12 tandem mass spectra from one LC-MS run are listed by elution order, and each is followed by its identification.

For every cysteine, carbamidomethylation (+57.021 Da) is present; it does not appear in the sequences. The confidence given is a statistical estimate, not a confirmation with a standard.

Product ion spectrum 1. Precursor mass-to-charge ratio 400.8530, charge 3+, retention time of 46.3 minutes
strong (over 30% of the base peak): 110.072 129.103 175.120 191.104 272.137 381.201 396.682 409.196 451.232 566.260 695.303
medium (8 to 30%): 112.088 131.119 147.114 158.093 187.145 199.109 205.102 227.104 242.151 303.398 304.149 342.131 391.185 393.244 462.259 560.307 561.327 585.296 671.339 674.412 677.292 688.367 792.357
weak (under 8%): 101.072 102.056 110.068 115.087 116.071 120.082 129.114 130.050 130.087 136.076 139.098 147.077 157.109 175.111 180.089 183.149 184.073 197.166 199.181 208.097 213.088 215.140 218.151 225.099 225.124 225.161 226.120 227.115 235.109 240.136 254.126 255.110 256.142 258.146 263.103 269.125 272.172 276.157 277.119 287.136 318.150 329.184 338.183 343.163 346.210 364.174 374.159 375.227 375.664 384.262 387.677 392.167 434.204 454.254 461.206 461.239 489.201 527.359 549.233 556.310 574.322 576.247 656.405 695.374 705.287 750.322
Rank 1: RDHPEDFER, probability 99%
Intensity explained: 64%
Bond coverage: 6 of 8
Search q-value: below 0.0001
Fragment assignments: 102.056 is imm E | 110.072 is imm H | 112.088 is imm R-17 | 120.082 is imm F | 129.114 is a1 | 157.109 is y1-18 | 158.093 is y1-17 | 175.120 is y1 | 199.109 is internal PE-28 | 205.102 is b3^2 | 226.120 is y3^2 | 227.104 is internal PE | 235.109 is internal DF-28 | 254.126 is b2-18 | 255.110 is b2-17 | 263.103 is internal DF | 272.137 is b2 | 277.119 is internal FE | 287.136 is y2-17 | 318.150 is b5^2 | 342.131 is internal PED | 375.664 is b6^2 | 381.201 is a3 | 387.677 is y6-18^2 | 391.185 is b3-18 | 392.167 is b3-17 | 396.682 is y6^2 | 409.196 is b3 | 434.204 is y3-17 | 451.232 is y3 | 489.201 is internal PEDF | 549.233 is y4-17 | 566.260 is y4 | 677.292 is y5-18 | 695.303 is y5 | 750.322 is b6 | 792.357 is y6
Probable co-eluting peptide: KLVSVEK/2 at m/z 401.76, with 147.114 is y1 | 276.157 is y2 | 375.227 is y3 | 462.259 is y4 | 527.359 is b5 | 561.327 is y5 | 656.405 is b6 | 674.412 is y6

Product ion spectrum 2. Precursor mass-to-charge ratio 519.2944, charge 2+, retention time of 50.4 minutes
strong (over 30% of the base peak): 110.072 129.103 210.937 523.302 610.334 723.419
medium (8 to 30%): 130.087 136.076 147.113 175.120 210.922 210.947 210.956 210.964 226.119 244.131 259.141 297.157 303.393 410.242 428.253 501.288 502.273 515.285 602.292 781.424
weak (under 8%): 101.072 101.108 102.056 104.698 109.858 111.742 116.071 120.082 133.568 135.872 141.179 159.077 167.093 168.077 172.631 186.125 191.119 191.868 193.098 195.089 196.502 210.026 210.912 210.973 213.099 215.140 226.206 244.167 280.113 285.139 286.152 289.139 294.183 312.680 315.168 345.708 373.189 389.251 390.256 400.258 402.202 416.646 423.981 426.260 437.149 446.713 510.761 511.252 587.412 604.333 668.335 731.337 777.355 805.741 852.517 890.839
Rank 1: ADKISPPGPR, probability 99%
Intensity explained: 31%
Bond coverage: 5 of 9
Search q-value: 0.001
Protein match: GH08937p (ND-24, Q7JYN2)
Protein's organism: Drosophila melanogaster
Fragment assignments: 101.108 is imm K | 159.077 is a2 | 175.120 is y1 | 297.157 is b3-18 | 315.168 is b3 | 400.258 is a4 | 410.242 is b4-18 | 426.260 is y8^2 | 428.253 is b4 | 515.285 is b5 | 523.302 is y5 | 610.334 is y6 | 723.419 is y7

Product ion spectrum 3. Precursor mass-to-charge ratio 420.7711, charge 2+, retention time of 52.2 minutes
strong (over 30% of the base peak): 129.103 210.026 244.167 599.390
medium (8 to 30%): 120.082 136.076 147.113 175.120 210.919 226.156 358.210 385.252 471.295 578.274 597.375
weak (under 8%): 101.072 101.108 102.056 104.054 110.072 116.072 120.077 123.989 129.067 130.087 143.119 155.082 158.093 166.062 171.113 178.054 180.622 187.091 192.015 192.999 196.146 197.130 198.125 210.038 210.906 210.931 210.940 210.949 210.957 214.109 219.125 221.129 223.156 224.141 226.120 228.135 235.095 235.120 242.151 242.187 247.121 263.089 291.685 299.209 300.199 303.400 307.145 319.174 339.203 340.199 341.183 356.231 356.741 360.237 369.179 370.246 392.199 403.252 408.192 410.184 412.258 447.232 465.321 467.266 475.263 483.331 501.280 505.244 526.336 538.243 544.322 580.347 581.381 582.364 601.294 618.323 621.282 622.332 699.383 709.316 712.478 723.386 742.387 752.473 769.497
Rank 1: AGLKINPK, probability 99%
Intensity explained: 46%
Bond coverage: 7 of 7
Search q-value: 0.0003
Protein match: Glutamate dehydrogenase, mitochondrial (Gdh, P54385)
Protein's organism: Drosophila melanogaster
Fragment assignments: 101.072 is a2 | 101.108 is imm K | 129.067 is b2 | 129.103 is y1-18 | 130.087 is y1-17 | 147.113 is y1 | 224.141 is b3-18 | 226.156 is y2-18 | 242.151 is b3 | 244.167 is y2 | 291.685 is y5-17^2 | 299.209 is internal GLK | 300.199 is y5^2 | 339.203 is b7-17^2 | 340.199 is y3-18 | 341.183 is y3-17 | 356.231 is internal KIN | 356.741 is y6^2 | 358.210 is y3 | 370.246 is b4 | 385.252 is y7^2 | 412.258 is parent-17^2 | 465.321 is b5-18 | 471.295 is y4 | 483.331 is b5 | 580.347 is b6-17 | 582.364 is y5-17 | 597.375 is b6 | 599.390 is y5 | 712.478 is y6 | 752.473 is y7-17 | 769.497 is y7

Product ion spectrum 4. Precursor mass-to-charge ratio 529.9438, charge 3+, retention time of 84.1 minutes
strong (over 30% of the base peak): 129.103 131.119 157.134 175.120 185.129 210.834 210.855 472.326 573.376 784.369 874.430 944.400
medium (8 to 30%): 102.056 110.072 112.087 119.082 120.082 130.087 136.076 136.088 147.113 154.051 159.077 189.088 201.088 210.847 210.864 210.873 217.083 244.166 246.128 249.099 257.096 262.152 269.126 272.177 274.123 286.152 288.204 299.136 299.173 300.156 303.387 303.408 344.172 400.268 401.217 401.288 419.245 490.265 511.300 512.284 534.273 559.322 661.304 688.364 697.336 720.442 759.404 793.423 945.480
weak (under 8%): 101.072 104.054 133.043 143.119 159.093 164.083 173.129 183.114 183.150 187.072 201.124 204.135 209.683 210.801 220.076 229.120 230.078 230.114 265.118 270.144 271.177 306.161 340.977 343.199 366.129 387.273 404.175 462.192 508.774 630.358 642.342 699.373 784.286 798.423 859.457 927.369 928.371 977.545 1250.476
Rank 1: SEEHKEQFTALLR, probability 99%
Intensity explained: 19%
Bond coverage: 8 of 12
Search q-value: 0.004
Protein match: Imaginal disk growth factor 6 (Idgf6, Q23997)
Protein's organism: Drosophila melanogaster
Fragment assignments: 101.072 is imm Q | 102.056 is imm E | 110.072 is imm H | 112.087 is imm R-17 | 120.082 is imm F | 175.120 is y1 | 189.088 is a2 | 217.083 is b2 | 271.177 is y2-17 | 288.204 is y2 | 401.288 is y3 | 472.326 is y4 | 573.376 is y5 | 720.442 is y6 | 977.545 is y8

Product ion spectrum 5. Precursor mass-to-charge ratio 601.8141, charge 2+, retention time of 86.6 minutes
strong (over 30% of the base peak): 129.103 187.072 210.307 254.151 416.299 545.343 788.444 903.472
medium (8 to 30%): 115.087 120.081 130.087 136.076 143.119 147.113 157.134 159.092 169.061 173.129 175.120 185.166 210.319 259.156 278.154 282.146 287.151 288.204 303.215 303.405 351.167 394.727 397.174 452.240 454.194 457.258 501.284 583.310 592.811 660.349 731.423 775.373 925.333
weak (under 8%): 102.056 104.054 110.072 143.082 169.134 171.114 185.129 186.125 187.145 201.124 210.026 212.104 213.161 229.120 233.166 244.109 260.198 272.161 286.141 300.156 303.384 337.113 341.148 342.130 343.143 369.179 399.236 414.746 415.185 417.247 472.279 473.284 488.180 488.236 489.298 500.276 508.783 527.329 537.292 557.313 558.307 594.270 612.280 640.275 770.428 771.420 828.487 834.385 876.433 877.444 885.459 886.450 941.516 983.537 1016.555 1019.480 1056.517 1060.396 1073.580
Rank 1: EGIDGWEIRK, probability 99%
Intensity explained: 56%
Bond coverage: 9 of 9
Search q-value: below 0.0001
Protein match: Cytochrome c oxidase subunit 5A, mitochondrial (COX5A, Q94514)
Protein's organism: Drosophila melanogaster
Fragment assignments: 102.056 is a1 | 129.103 is y1-18 | 130.087 is y1-17 | 143.119 is internal GI-28 | 147.113 is y1 | 159.092 is imm W | 169.061 is b2-18 | 171.114 is internal GI | 187.072 is b2 | 201.124 is internal ID-28 | 229.120 is internal ID | 244.109 is internal GW | 272.161 is a3 | 282.146 is b3-18 | 286.141 is internal GID | 300.156 is b3 | 303.215 is y2 | 394.727 is y6^2 | 397.174 is b4-18 | 399.236 is internal EIR | 415.185 is b4 | 416.299 is y3 | 452.240 is y7^2 | 454.194 is b5-18 | 488.180 is internal DGWE | 508.783 is y8^2 | 527.329 is y4-18 | 537.292 is y9^2 | 545.343 is y4 | 592.811 is parent-18^2 | 640.275 is b6-18 | 731.423 is y5 | 770.428 is y6-18 | 771.420 is y6-17 | 788.444 is y6 | 885.459 is y7-18 | 886.450 is y7-17 | 903.472 is y7 | 1016.555 is y8 | 1056.517 is b9 | 1073.580 is y9

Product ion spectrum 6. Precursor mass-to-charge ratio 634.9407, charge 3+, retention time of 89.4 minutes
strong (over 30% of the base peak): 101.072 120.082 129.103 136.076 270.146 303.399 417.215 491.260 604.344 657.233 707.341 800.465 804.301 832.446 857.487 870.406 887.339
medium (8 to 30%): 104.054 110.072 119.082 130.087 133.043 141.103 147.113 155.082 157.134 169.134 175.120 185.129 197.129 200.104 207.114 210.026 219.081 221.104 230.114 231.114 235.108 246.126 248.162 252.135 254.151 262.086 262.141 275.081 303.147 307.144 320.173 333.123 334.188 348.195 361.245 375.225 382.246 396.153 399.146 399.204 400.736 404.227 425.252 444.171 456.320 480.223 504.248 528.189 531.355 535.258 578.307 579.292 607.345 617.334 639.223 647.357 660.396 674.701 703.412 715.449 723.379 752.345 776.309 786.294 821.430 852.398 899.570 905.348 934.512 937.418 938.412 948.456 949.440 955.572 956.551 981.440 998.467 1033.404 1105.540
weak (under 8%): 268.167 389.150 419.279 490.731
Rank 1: TCHEEFTQYATCLDK, probability 99%
Intensity explained: 41%
Bond coverage: 12 of 14
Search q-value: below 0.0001
Fragment assignments: 101.072 is imm Q | 110.072 is imm H | 120.082 is imm F | 129.103 is y1-18 | 130.087 is y1-17 | 133.043 is imm C(cam) | 136.076 is imm Y | 147.113 is y1 | 262.086 is b2 | 262.141 is y2 | 333.123 is internal ATC | 375.225 is y3 | 389.150 is internal CLD | 396.153 is internal HEE | 399.146 is b3 | 444.171 is b7-18^2 | 490.731 is y8-18^2 | 528.189 is b4 | 535.258 is y4 | 639.223 is b5-18 | 657.233 is b5 | 707.341 is y6 | 776.309 is a6 | 786.294 is b6-18 | 804.301 is b6 | 852.398 is y7-18 | 870.406 is y7 | 887.339 is b7-18 | 905.348 is b7 | 981.440 is y8-17 | 998.467 is y8 | 1033.404 is b8

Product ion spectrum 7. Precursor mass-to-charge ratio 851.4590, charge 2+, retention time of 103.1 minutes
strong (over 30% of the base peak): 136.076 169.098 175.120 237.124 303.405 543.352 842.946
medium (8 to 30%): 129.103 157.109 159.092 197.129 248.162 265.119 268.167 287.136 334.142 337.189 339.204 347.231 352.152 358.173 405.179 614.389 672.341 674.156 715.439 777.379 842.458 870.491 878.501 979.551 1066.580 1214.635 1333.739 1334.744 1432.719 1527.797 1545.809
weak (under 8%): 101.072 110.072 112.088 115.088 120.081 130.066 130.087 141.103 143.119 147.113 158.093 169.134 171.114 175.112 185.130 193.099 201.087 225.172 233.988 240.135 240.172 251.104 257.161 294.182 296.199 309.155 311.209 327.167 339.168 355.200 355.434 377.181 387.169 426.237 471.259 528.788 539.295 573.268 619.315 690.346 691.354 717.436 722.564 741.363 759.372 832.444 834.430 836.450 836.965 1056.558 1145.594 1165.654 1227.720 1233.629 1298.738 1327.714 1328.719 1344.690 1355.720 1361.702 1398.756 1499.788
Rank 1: RIAQSSINWSALAER, probability 99%
Intensity explained: 31%
Bond coverage: 10 of 14
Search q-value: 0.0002
Protein match: ATP synthase subunit d, mitochondrial (ATPsynD, Q24251)
Protein's organism: Drosophila melanogaster
Fragment assignments: 101.072 is imm Q | 112.088 is imm R-17 | 157.109 is y1-18 | 158.093 is y1-17 | 159.092 is imm W | 175.120 is y1 | 287.136 is y2-17 | 358.173 is y3-17 | 471.259 is y4-17 | 528.788 is b9^2 | 539.295 is b5-17 | 672.341 is y12-18^2 | 691.354 is b13-17^2 | 832.444 is y7 | 842.458 is parent-18^2 | 842.946 is parent-17^2 | 870.491 is b8 | 1056.558 is b9 | 1214.635 is b11 | 1233.629 is y11 | 1327.714 is b12 | 1328.719 is b12 isotope | 1361.702 is y12 | 1398.756 is b13 | 1432.719 is y13 | 1527.797 is b14 | 1545.809 is y14

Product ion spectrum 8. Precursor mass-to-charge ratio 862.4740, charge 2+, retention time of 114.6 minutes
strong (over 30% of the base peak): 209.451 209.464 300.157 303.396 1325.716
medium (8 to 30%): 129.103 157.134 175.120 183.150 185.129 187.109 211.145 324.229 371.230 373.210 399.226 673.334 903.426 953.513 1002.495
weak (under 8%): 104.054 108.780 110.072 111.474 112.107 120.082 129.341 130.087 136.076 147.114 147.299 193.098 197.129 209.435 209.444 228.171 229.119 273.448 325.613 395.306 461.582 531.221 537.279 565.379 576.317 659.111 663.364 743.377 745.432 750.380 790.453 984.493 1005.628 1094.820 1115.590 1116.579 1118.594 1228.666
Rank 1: ALDVPLIVTEHYPEK, probability 99%
Intensity explained: 56%
Bond coverage: 9 of 14
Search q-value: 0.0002
Protein match: Isochorismatase domain-containing protein 1 (Dmel\CG3663, Q9W127)
Protein's organism: Drosophila melanogaster
Fragment assignments: 110.072 is imm H | 129.103 is y1-18 | 130.087 is y1-17 | 136.076 is imm Y | 147.114 is y1 | 157.134 is a2 | 183.150 is internal PL-28 | 185.129 is b2 | 197.129 is internal VP | 211.145 is internal PL | 229.119 is internal LD | 300.157 is b3 | 324.229 is internal PLI | 371.230 is a4 | 373.210 is y3 | 399.226 is b4 | 531.221 is internal TEHY | 663.364 is y11^2 | 673.334 is y5 | 903.426 is y7 | 984.493 is y8-18 | 1002.495 is y8 | 1228.666 is y10 | 1325.716 is y11

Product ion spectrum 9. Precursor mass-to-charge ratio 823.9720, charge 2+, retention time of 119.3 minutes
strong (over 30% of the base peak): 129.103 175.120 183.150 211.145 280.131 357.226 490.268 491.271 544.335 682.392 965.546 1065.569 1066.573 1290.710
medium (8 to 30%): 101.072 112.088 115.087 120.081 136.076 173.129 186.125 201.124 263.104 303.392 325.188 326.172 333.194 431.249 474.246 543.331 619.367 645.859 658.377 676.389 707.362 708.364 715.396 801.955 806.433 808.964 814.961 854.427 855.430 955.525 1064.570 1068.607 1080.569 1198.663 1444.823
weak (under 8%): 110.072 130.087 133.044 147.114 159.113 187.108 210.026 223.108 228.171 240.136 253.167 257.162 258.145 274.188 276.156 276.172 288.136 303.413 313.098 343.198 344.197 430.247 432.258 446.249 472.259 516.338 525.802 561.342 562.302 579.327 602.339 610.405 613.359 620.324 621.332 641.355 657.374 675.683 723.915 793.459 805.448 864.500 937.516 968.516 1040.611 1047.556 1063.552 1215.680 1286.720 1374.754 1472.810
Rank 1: SIRPLDTATIFASVR, probability 99%
Intensity explained: 39%
Bond coverage: 12 of 14
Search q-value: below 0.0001
Protein match: Pyruvate dehydrogenase E1 component subunit beta, mitochondrial (Pdhb, Q7K5K3)
Protein's organism: Drosophila melanogaster
Fragment assignments: 112.088 is imm R-17 | 120.081 is imm F | 173.129 is a2 | 175.120 is y1 | 201.124 is b2 | 240.136 is internal ASV-18 | 257.162 is y2-17 | 258.145 is internal ASV | 274.188 is y2 | 326.172 is internal PLD | 344.197 is y3-17 | 357.226 is b3 | 432.258 is y4 | 525.802 is b10-18^2 | 562.302 is y5-17 | 579.327 is y5 | 645.859 is y12^2 | 682.392 is b6 | 715.396 is y13-17^2 | 723.915 is y13^2 | 793.459 is y7 | 814.961 is parent-18^2 | 864.500 is y8 | 937.516 is b9-18 | 955.525 is b9 | 965.546 is y9 | 1040.611 is a10 | 1063.552 is y10-17 | 1068.607 is b10 | 1080.569 is y10 | 1215.680 is b11 | 1286.720 is b12 | 1290.710 is y12 | 1444.823 is a14 | 1472.810 is b14

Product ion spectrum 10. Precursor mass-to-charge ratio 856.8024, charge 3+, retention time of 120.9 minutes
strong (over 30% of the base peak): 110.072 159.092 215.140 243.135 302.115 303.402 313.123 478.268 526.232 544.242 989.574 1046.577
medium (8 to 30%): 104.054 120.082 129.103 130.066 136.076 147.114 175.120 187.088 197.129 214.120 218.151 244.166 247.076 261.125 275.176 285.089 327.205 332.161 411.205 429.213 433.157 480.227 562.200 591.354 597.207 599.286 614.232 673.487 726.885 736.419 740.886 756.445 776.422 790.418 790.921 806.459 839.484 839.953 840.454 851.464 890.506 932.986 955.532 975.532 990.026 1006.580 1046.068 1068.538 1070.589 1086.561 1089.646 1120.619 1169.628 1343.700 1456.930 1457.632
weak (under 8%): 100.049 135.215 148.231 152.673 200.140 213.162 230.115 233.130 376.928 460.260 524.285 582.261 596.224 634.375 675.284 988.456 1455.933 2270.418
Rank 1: RAASTVGLGGTDLSGHVVGELLPYAK, probability 90%
Intensity explained: 31%
Bond coverage: 11 of 25
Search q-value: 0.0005
Fragment assignments: 110.072 is imm H | 129.103 is y1-18 | 136.076 is imm Y | 147.114 is y1 | 200.140 is y2-18 | 218.151 is y2 | 230.115 is internal AAS | 327.205 is internal VGLG | 332.161 is internal PYA | 460.260 is y4-18 | 478.268 is y4 | 591.354 is y5 | 740.886 is b16^2 | 756.445 is b8 | 790.418 is b17^2 | 790.921 is y15-17^2 | 839.953 is b18^2 | 840.454 is b18^2 isotope | 890.506 is y8 | 932.986 is b20^2 | 989.574 is y9 | 1046.068 is b22^2 | 1046.577 is b22^2 isotope | 1086.561 is b12 | 1343.700 is b15

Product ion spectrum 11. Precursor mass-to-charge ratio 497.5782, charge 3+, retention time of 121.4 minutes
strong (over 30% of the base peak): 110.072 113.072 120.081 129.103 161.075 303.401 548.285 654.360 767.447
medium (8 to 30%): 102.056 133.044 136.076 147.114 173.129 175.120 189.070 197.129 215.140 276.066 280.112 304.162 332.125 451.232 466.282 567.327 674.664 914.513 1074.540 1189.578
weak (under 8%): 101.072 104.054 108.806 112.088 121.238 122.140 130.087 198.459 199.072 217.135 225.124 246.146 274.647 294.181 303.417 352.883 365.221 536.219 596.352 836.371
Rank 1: GMLDCFLSTYRK, probability 99%
Intensity explained: 39%
Bond coverage: 9 of 11
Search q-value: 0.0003
Fragment assignments: 104.054 is imm M | 112.088 is imm R-17 | 120.081 is imm F | 129.103 is y1-18 | 130.087 is y1-17 | 133.044 is imm C(cam) | 136.076 is imm Y | 147.114 is y1 | 161.075 is a2 | 189.070 is b2 | 466.282 is y3 | 536.219 is internal LDCF | 567.327 is y4 | 654.360 is y5 | 767.447 is y6 | 914.513 is y7 | 1074.540 is y8 | 1189.578 is y9

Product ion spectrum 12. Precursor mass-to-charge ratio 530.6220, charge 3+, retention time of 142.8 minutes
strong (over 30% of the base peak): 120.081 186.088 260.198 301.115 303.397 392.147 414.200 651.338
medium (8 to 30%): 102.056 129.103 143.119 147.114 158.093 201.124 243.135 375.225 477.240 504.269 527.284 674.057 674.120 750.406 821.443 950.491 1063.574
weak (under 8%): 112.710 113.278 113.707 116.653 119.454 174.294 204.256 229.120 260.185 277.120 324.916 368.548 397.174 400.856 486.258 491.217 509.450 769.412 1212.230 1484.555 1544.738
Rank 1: NADIIIEAVFEDIK, probability 99%
Intensity explained: 70%
Bond coverage: 12 of 13
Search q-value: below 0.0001
Protein match: Trifunctional enzyme subunit alpha, mitochondrial (Mtpalpha, Q9V397)
Protein's organism: Drosophila melanogaster
Fragment assignments: 102.056 is imm E | 120.081 is imm F | 129.103 is y1-18 | 147.114 is y1 | 158.093 is a2 | 186.088 is b2 | 201.124 is internal DI-28 | 229.120 is internal DI | 243.135 is internal IE | 260.198 is y2 | 277.120 is internal FE | 301.115 is b3 | 375.225 is y3 | 392.147 is internal FED | 397.174 is b4-17 | 414.200 is b4 | 486.258 is y4-18 | 491.217 is internal VFED | 504.269 is y4 | 527.284 is b5 | 651.338 is y5 | 750.406 is y6 | 769.412 is b7 | 821.443 is y7 | 950.491 is y8 | 1063.574 is y9

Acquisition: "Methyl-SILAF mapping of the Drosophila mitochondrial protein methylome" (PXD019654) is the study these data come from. This one is from Drosophila melanogaster. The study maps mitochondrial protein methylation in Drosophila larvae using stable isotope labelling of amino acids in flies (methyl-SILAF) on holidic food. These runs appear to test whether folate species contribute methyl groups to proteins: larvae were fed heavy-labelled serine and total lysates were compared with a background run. The peptides come from proteins digested with trypsin. Fragmentation was carried out by HCD.